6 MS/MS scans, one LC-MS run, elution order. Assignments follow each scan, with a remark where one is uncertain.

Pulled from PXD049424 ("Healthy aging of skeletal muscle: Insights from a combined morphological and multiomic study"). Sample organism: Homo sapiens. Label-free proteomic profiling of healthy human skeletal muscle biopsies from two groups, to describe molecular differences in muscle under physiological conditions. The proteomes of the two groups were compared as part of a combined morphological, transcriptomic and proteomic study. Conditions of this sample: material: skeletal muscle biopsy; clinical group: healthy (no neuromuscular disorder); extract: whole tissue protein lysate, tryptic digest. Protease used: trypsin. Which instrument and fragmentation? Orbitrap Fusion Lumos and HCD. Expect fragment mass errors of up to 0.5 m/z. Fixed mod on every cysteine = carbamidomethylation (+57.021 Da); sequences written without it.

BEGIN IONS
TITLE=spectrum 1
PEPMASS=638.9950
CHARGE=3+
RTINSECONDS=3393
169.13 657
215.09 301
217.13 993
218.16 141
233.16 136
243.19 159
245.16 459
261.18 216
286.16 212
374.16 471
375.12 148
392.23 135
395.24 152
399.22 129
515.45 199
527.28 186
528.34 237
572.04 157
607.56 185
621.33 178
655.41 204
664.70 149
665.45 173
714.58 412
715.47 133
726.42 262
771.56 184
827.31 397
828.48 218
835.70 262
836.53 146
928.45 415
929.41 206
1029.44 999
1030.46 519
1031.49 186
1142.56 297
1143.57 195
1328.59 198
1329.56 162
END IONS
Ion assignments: y4 527.28, y5 655.41, y6 726.42, y7 827.31, y8 928.45, y9 1029.44, y9++ 515.45, y10 1142.56, y10++ 572.04, y11++ 607.56, y12 1328.59, y12++ 664.70, y13++ 714.58, y15++ 835.70, b2 245.16, b3 374.16, y2-NH3 286.16, b12-H2O++ 621.33, a2 217.13, b3 M+1 375.12, y7 M+1 828.48, y8 M+1 929.41, y9 M+1 1030.46, y10 M+1 1143.57, y12 M+1 1329.56
Match: IMEIVDAITTTAQSHQR selected as M+1
Posterior probability: 90%
Competing matches: none close
Order not fixed by the main ion series: I1-M2, S14-R17

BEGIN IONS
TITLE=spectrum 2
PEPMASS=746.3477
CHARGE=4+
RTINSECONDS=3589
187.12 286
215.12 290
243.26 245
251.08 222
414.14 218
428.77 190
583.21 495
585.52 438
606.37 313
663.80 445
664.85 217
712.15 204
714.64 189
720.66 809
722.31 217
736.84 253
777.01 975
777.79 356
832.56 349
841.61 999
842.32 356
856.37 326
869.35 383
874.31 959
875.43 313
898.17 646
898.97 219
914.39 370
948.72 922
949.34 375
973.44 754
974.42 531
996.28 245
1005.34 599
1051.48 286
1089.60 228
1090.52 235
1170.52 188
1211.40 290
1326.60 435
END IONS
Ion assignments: y5 583.21, y8 914.39, y9 1051.48, y10 1211.40, y10++ 606.37, y11 1326.60, y11++ 663.80, y13++ 777.01, y14++ 841.61, y15++ 898.17, y16++ 948.72, y17++ 1005.34, y19+++ 722.31, b2 251.08, b3 414.14, b11-H2O 1170.52
Match: IHYTN(+0.98)TSGVLTLEILDCHTDDSGTYR
Posterior probability: 30%
Competing matches: IHYTNTSGVLTLEILDCHTDDSGTYR selected as M+1, probability 15%; something else, probability 55%
The extra dalton could be deamidation or an isotope peak.

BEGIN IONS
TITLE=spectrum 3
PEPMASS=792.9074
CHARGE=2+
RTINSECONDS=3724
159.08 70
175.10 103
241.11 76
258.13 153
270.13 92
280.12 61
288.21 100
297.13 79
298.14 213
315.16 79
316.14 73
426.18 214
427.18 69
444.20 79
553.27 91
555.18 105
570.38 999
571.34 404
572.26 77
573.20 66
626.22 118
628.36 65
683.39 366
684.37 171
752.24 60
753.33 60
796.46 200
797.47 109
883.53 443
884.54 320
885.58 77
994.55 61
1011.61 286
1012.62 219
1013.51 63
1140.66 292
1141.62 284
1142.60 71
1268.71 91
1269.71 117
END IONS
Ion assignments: y1 175.10, y5 570.38, y6 683.39, y7 796.46, y8 883.53, y9 1012.62, y10 1141.62, y11 1269.71, b2 316.14, b3 444.20, b4 573.20, y5-NH3 553.27, y9-H2O 994.55, b2-H2O 298.14, b3-H2O 426.18, b4-H2O 555.18, a2 288.21, imm W 159.08, y5 M+1 571.34, y6 M+1 684.37, y7 M+1 797.47, y8 M+1 884.54, y9 M+1 1013.51, y10 M+1 1142.60
Match: EWQEQ(+0.98)SIIPNLAR
Posterior probability: 95%
Competing matches: none close
Precursor error: +3.7 ppm
Order not fixed by the main ion series: E1-W2, P9-A12

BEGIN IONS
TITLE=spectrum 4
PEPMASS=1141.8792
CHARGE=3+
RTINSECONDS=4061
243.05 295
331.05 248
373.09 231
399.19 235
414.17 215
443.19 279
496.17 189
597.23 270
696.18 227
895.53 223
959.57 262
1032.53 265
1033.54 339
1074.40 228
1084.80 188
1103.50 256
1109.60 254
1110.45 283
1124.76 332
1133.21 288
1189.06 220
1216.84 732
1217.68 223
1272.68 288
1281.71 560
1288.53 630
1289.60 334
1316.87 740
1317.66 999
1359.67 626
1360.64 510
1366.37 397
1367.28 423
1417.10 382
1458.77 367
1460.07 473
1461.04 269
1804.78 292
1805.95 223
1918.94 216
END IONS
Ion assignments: y3 496.17, y4 597.23, y7 895.53, y8 1032.53, y9 1103.50, y11 1289.60, y12 1360.64, y17 1918.94, y19++ 1074.40, y20++ 1124.76, y21++ 1189.06, y22++ 1216.84, y23++ 1281.71, y24++ 1316.87, y25++ 1366.37, y26++ 1417.10, b2 243.05, b4-H2O 399.19, y5 or b14++ 696.18, y23-H2O++ or y11-NH3 1272.68
Match: IESSSSTVAEGQTLDLSCVVAGQ(+0.98)AHAQVTWYK
Posterior probability: 60%
Competing matches: IESSSSTVAEGQ(+0.98)TLDLSCVVAGQAHAQVTWYK, probability 15%; something else, probability 25%
Positional isomers that this scan does not fully resolve.

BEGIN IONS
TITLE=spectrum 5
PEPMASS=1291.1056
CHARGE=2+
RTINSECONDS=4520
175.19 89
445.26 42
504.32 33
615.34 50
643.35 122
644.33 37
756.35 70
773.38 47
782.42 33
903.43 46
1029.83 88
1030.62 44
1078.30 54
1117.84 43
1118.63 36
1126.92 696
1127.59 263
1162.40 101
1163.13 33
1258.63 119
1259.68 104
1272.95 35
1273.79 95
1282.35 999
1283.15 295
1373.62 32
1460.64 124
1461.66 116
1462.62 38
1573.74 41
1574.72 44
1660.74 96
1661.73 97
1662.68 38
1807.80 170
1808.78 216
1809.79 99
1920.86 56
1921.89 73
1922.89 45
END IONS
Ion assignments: y1 175.19, y4 504.32, y6 782.42, y12 1461.66, y13 1574.72, y14 1661.73, y15 1808.78, y16 1921.89, y17++ 1029.83, y19++ 1126.92, y20++ 1162.40, b7 773.38, b6-NH3 643.35, b7-NH3 756.35, b8-NH3 903.43, precursor-H2O++ 1282.35, b6-NH3 M+1 644.33, y12 M+1 1462.62, y14 M+1 1662.68, y15 M+1 1809.79, y16 M+1 1922.89
Match: QEAPPHIFSISDNAYQ(+0.98)FMLTDR
Posterior probability: 25%
Competing matches: QEAPPHIFSISDN(+0.98)AYQFMLTDR, probability 20%; Q(+0.98)EAPPHIFSISDNAYQFMLTDR, probability 10%; QEAPPHIFSISDNAYQFMLTDR selected as M+1, probability 5%; something else, probability 40%

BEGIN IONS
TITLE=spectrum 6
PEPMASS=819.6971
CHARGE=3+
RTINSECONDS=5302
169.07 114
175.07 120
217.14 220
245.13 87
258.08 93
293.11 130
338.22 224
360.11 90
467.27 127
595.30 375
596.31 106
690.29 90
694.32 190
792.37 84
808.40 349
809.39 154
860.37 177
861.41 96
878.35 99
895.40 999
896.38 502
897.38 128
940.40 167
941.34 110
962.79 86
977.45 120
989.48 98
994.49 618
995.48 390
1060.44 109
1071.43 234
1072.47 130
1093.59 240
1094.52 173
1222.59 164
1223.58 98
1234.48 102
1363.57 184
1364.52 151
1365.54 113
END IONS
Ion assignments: y1 175.07, y2 338.22, y3 467.27, y4 595.30, y5 694.32, y6 809.39, y7 896.38, y8 995.48, y9 1094.52, b2 245.13, b8 940.40, b9 1071.43, b10 1234.48, b11 1363.57, b18++ 1060.44, y6-NH3 792.37, y7-H2O 878.35, y8-H2O 977.45, a2 217.14, y4 M+1 596.31, y7 M+1 897.38, b8 M+1 941.34, b9 M+1 1072.47, b11 M+1 1364.52
Match: IMGYSMQEMYEVVSN(+0.98)VQEYR
Posterior probability: 50%
Competing matches: IMGYSMQ(+0.98)EMYEVVSNVQEYR, probability 30%; IMGYSMQEMYEVVSNVQEYR selected as M+1, probability 5%